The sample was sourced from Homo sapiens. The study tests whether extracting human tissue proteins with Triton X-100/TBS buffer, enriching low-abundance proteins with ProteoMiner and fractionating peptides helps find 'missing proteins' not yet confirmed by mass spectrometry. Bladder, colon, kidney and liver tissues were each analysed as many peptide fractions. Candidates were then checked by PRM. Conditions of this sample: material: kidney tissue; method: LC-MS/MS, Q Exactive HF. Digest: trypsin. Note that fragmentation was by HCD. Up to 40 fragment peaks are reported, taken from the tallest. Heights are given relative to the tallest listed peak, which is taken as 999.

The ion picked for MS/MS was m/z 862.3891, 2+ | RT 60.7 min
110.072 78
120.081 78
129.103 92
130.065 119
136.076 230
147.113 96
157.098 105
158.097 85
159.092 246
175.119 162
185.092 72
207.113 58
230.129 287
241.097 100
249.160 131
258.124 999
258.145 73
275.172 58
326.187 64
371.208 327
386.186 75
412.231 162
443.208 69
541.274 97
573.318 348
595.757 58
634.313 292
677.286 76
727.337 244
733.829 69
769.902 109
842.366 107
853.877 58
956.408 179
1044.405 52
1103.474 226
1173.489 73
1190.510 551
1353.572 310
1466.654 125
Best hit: WALYSFNDGEEHQK 99%
Modified residues: none; Theoretical neutral mass: 1722.7638 Da; Precursor error: -0.1 ppm; Explained intensity: 73%; Protein's organism: Homo sapiens
Identified fragments: 110.072 imm(H), 120.081 imm(F), 129.103 y1-H2O, 136.076 imm(Y), 147.113 y1, 159.092 imm(W), 230.129 a2, 258.124 b2, 258.145 y2-NH3, 275.172 y2, 371.208 b3, 412.231 y3, 541.274 y4, 595.757 y10++, 677.286 y11++, 727.337 y6, 733.829 y12++, 842.366 y7, 853.877 p-NH3++, 956.408 y8, 1103.474 y9, 1173.489 y10-NH3, 1190.510 y10, 1353.572 y11, 1466.654 y12